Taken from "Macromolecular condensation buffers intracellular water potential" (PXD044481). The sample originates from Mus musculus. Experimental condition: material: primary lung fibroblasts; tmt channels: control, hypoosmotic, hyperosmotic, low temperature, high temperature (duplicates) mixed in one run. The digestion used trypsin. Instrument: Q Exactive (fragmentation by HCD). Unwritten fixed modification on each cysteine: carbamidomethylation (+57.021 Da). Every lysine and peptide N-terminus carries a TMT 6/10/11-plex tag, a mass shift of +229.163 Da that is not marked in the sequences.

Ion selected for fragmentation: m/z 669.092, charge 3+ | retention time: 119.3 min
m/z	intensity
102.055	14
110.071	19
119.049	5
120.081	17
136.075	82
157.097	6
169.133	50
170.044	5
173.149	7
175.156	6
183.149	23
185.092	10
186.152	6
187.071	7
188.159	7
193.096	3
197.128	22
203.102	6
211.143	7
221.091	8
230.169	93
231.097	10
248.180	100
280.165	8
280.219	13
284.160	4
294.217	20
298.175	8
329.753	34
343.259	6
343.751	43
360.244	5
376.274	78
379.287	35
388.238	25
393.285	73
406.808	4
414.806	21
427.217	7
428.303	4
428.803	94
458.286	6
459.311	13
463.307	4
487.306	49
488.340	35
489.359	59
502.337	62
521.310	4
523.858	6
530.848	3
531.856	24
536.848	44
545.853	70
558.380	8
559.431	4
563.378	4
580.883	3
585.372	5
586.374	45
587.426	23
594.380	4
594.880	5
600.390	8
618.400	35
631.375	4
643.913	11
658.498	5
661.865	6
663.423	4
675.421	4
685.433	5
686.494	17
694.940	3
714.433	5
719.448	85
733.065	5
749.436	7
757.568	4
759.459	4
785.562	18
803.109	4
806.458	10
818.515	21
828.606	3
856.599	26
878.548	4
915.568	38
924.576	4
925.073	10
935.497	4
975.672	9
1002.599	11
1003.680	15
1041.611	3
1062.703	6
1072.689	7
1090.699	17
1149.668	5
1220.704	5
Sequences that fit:
- KVVAFSPVTELK (high)
Mods: only the fixed ones | Monoisotopic mass: 2004.2592 Da | Backbone bonds with an ion: 11 of 11 | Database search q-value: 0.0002 | Source protein: ATP-dependent 6-phosphofructokinase, liver type (Pfkl, P12382) | Position in protein: 715-726 | Organism: Mus musculus
Fragment assignments: 376.274 -> y1+, 489.359 -> y2+, 618.400 -> y3+, 719.448 -> y4+, 818.515 -> y5+, 915.568 -> y6+, 458.286 -> y6++, 1002.599 -> y7+, 1149.668 -> y8+, 1220.704 -> y9+, 587.426 -> b1+, 294.217 -> b1++, 686.494 -> b2+, 343.751 -> b2++, 785.562 -> b3+, 393.285 -> b3++, 856.599 -> b4+, 428.803 -> b4++, 502.337 -> b5++, 1090.699 -> b6+, 545.853 -> b6++, 594.380 -> b7++, 643.913 -> b8++, 600.390 -> y3-H2O+, 1072.689 -> b6-H2O+, 536.848 -> b6-H2O++, 585.372 -> b7-H2O++, 685.433 -> b9-H2O++, 559.431 -> a1+, 658.498 -> a2+, 757.568 -> a3+, 828.606 -> a4+, 1062.703 -> a6+, 157.097 -> SP-CO internal, 169.133 -> PV-CO internal, 185.092 -> SP internal, 197.128 -> PV internal, 203.102 -> TE-CO internal, 231.097 -> TE internal, 280.165 -> PVT-H2O internal, 284.160 -> SPV internal, 298.175 -> PVT internal, 427.217 -> PVTE internal, 102.055 -> immonium E, 120.081 -> immonium F, 230.169 -> tag ion, 594.880 -> b7++ isotope